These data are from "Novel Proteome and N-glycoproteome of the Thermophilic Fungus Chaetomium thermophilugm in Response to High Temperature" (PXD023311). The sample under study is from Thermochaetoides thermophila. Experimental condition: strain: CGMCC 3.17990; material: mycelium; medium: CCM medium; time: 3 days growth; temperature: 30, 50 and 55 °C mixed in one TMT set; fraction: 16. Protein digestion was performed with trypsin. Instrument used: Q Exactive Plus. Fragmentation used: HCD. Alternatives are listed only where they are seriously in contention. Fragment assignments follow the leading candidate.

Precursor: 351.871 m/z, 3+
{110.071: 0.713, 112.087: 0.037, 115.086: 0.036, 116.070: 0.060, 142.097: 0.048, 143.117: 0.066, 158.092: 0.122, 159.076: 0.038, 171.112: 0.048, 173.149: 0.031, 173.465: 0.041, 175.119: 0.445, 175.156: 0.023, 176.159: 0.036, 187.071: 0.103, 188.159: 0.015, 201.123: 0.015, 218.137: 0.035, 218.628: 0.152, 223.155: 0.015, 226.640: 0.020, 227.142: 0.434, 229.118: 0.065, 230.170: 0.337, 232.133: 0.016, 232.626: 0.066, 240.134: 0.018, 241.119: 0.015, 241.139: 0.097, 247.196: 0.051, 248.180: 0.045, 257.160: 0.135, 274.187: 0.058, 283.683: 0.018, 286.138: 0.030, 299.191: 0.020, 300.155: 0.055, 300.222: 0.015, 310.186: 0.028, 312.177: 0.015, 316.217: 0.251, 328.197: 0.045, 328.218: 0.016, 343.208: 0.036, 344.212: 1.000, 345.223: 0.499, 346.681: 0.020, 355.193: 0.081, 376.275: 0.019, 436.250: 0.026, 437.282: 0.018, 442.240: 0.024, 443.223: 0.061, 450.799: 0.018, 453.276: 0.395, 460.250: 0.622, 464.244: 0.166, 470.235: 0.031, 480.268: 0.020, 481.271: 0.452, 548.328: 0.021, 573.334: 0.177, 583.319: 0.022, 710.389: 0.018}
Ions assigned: 175.119 is y1, 274.187 is y2, 345.223 is y3, 460.250 is y4, 573.334 is y5, 710.389 is y6, 344.212 is b1, 481.271 is b2, 241.139 is b2 2+, 355.193 is b4 2+, 158.092 is y1-NH3, 257.160 is y2-NH3, 328.197 is y3-NH3, 442.240 is y4-H2O, 443.223 is y4-NH3, 464.244 is b2-NH3, 232.133 is b2-H2O 2+, 232.626 is b2-NH3 2+, 346.681 is b4-NH3 2+, 316.217 is a1, 453.276 is a2, 143.117 is AV-CO internal, 159.076 is N[Deamidated]A-CO internal, 171.112 is AV internal, 187.071 is N[Deamidated]A internal, 201.123 is LN[Deamidated]-CO internal, 229.118 is LN[Deamidated] internal, 286.138 is N[Deamidated]AV internal, 300.155 is LN[Deamidated]A internal, 110.071 is H immonium, 112.087 is R-NH3 immonium, 230.170 is cleaved tag
Call: [TMT6plex]-NHLN[Deamidated]AVR, probability 99%
Formula: C42[13C]4H77N14[15N]O13
Calculated mass: 1052.5930 Da
Protein match: Peptidase M20 dimerisation domain-containing protein (CTHT_0031810, G0S4V5)
Protein positions: 569-575
Species: Chaetomium thermophilum